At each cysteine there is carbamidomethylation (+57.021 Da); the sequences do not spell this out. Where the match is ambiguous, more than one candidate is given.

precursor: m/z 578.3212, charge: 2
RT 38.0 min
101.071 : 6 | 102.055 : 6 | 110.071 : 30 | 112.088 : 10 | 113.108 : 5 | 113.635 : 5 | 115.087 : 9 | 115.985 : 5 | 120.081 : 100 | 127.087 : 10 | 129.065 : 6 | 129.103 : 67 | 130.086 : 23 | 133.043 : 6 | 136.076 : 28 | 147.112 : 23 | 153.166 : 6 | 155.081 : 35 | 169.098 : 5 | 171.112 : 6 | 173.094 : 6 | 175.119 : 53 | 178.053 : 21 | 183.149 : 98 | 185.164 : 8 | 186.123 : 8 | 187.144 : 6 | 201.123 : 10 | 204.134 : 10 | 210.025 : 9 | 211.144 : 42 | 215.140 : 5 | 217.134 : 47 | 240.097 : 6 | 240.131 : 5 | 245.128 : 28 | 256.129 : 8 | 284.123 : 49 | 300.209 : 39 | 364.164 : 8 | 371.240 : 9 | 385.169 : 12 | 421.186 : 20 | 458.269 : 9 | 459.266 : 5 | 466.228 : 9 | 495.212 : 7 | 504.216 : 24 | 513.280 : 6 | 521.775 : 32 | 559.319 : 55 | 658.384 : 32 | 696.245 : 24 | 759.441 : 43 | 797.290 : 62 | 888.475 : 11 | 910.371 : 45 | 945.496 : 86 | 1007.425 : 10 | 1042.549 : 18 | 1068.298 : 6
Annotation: 102.06 [immonium E], 112.09 [immonium R-NH3], 175.12 [y1], 183.15 [a2], 211.14 [b2], 284.12 [PGE internal], 371.24 [y3], 385.17 [PGET internal], 458.27 [y4], 521.78 [y10 2+], 559.32 [y5], 658.38 [y6], 759.44 [y7], 888.48 [y8], 945.50 [y9], 1042.55 [y10]
Suggested sequence: LPGETVTSPVR
How sure: 0.99
Modifications: none | Formula: C50H86N14O17 | Mass error: -1.5 ppm | Bonds covered: 9 of 10 | From protein: MICAL-like protein 2 (MICALL2, Q8IY33) | Order not fixed by the main ion series: P9-V10
Probable second peptide in the scan: FPLTCDGCGK (2+), giving 147.11 [y1], 204.13 [y2], 245.13 [b2], 364.16 [y3], 421.19 [y4], 696.25 [y6], 797.29 [y7], 910.37 [y8], 1007.43 [y9]

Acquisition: Sample organism: Homo sapiens. Experimental condition: material: colon tissue; method: LC-MS/MS, Q Exactive HF. The fragmentation method was HCD.